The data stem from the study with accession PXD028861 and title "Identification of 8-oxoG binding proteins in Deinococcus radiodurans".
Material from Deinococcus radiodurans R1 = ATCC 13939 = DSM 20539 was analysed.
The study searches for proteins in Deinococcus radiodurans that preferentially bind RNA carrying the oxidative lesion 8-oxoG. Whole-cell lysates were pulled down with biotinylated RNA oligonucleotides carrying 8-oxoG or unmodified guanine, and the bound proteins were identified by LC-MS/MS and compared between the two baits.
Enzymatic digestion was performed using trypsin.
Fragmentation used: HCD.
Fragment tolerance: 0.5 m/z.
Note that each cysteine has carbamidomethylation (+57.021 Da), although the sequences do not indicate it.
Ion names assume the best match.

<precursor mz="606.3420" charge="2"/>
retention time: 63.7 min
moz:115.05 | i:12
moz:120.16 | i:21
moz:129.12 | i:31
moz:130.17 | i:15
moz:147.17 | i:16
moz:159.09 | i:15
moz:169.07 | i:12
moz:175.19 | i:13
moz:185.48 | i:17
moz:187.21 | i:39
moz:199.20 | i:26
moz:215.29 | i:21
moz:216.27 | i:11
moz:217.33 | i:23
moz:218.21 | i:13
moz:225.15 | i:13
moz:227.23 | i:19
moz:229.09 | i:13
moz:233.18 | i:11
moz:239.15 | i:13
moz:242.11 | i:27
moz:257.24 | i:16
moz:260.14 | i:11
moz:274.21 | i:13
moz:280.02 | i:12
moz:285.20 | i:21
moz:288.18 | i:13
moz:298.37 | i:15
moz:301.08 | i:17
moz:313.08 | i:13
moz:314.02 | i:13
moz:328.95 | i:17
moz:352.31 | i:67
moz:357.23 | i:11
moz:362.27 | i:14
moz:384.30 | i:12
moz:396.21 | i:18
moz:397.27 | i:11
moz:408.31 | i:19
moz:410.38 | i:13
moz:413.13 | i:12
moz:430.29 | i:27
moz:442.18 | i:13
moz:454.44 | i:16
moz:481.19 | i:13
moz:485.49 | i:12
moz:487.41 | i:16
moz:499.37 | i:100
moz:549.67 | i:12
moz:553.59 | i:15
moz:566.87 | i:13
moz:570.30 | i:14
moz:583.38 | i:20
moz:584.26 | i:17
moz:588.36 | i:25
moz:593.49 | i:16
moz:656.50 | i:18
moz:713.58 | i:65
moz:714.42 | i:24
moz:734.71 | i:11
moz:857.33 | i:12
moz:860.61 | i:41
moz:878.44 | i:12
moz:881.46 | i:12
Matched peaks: 147.17: y1 +K, 430.29: y4 +VAL, 713.58: y7 +PAD, 860.61: y8 +F, 215.29: b2 +TI, 352.31: b3 +H, 499.37: b4 +F, 881.46: b8, 129.12: y1-H2O, 187.21: a2, 120.16: F immonium, 714.42: y7 iso1
Rank 1: TIHFPADVALK
Match probability: 99%
Molecular formula: C57H90N14O15
Theoretical neutral mass: 1210.6710 Da
Precursor mass error: -1.3 ppm
Bond coverage: 6 of 10
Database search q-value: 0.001
From protein: Yellow-related protein (DR_1790, Q9RTH4)
Position in protein: 151-161
Species: Deinococcus radiodurans
Order not shown by the fragments: T1-I2, P5-D7, A9-L10